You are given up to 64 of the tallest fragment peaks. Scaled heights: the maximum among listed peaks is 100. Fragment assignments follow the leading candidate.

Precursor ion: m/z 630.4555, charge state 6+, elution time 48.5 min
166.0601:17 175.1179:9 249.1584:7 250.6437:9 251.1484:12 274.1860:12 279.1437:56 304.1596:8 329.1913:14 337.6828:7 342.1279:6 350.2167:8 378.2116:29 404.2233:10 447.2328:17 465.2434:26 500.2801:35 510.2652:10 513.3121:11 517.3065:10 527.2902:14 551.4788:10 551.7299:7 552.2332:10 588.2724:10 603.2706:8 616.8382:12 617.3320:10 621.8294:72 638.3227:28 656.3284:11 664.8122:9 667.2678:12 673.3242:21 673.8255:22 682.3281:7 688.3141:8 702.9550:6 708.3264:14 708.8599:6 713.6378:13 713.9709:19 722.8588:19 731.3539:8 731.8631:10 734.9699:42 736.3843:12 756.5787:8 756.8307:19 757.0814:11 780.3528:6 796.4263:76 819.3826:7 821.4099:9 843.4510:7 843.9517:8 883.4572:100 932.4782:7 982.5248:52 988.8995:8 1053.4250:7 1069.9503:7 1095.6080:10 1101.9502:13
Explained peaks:
* 175.1179 = y1
* 304.1596 = y2
* 342.1279 = int(PED)
* 510.2652 = b4-H2O
* 527.2902 = int(LREQ)
* 588.2724 = b10-H2O++
* 603.2706 = y5-CH4SO
* 638.3227 = b5-H2O
* 656.3284 = b5
* 667.2678 = y5
* 673.3242 = b12-H2O++
* 673.8255 = b12-H2O++ 13C
* 682.3281 = b12++
* 688.3141 = y11++
* 722.8588 = b13-H2O++
* 731.8631 = b13++
* 734.9699 = y17+++
* 780.3528 = y6
* 988.8995 = y15++
* 1053.4250 = y16++
* 1069.9503 = y17-CH4SO++
* 1101.9502 = y17++
Possible identities: {"ELREQVGDEHIGVIPEDC[+57.0215]YYKDQSHLSM[+15.9949]EER": "90%"}
Elemental formula: C159H245N45O58S2 | Precursor mass error: -4.0 ppm | Matched intensity: 26% | Bonds covered: 11 of 30 | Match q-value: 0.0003 | Neutral mass: 3776.689 Da

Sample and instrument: Digestion protease: trypsin. Acquisition details: instrument Orbitrap Fusion Lumos, fragmentation HCD.